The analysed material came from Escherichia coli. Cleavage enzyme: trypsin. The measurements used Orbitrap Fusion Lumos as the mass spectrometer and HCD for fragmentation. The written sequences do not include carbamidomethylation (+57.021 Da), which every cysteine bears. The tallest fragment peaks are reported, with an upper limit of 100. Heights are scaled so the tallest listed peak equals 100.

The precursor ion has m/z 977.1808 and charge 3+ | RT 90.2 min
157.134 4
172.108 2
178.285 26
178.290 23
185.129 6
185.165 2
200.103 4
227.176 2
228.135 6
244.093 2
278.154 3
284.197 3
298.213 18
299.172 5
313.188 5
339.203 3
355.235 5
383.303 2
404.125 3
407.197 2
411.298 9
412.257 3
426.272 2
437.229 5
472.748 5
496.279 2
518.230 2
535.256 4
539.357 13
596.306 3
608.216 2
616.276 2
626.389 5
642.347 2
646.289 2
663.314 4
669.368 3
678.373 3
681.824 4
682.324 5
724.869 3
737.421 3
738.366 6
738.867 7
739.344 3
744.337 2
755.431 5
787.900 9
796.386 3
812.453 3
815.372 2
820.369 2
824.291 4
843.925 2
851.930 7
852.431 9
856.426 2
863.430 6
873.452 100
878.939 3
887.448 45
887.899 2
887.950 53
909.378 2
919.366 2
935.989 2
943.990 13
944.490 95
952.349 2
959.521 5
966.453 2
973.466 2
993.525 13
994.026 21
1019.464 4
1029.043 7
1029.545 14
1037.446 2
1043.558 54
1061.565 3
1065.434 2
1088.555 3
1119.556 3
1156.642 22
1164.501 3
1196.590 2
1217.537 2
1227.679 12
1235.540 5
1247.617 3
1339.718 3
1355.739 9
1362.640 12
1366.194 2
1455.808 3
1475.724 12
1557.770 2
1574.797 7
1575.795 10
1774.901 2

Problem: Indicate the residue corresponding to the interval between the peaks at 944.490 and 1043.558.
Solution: Observed 99.068, residue mass 99.068, matched to valine (V).

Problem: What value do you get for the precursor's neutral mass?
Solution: A neutral mass of 2928.521 Da follows from (m/z − 1.00728) × 3.

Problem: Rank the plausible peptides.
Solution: AIILQSEGFCQDIVQALVAPLQQEMK
Posterior probability: 99%

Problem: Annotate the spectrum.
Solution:
* 157.134 = a2
* 172.108 = int(QA-CO)
* 185.129 = b2
* 200.103 = int(QA)
* 227.176 = int(II)
* 228.135 = int(VQ)
* 244.093 = int(QD)
* 278.154 = y2
* 284.197 = int(ALV)
* 298.213 = b3
* 299.172 = int(VQA)
* 313.188 = int(QAL)
* 339.203 = int(PLQ)
* 355.235 = int(ILQ)
* 383.303 = a4
* 404.125 = int(CQD)
* 407.197 = y3
* 411.298 = b4
* 412.257 = int(IVQA)
* 437.229 = y7(2+)
* 472.748 = y8(2+)
* 518.230 = y4-NH3
* 535.256 = y4
* 539.357 = b5
* 596.306 = int(PLQQE)
* 626.389 = b6
* 646.289 = y5-NH3
* 663.314 = y5
* 669.368 = y12-H2O(2+)
* 678.373 = y12(2+)
* 737.421 = b7-H2O
* 755.431 = b7
* 812.453 = b8
* 856.426 = y7-NH3
* 873.452 = y7
* 944.490 = y8
* 959.521 = b9
* 1043.558 = y9
* 1119.556 = b10
* 1156.642 = y10
* 1227.679 = y11
* 1247.617 = b11
* 1355.739 = y12
* 1362.640 = b12
* 1475.724 = b13
* 1557.770 = b14-NH3
* 1574.797 = b14
* 1575.795 = b14 iso1

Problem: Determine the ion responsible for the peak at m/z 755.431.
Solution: For m/z 755.431, the assignment is b7: the first 7 residues (AIILQSE), charge 1+.

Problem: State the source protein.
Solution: Phosphoenolpyruvate synthase regulatory protein (ppsR, P0A8A6), residues 80 to 105.

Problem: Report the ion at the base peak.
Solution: It is y7 at m/z 873.452: the last 7 residues (PLQQEMK), charge 1+.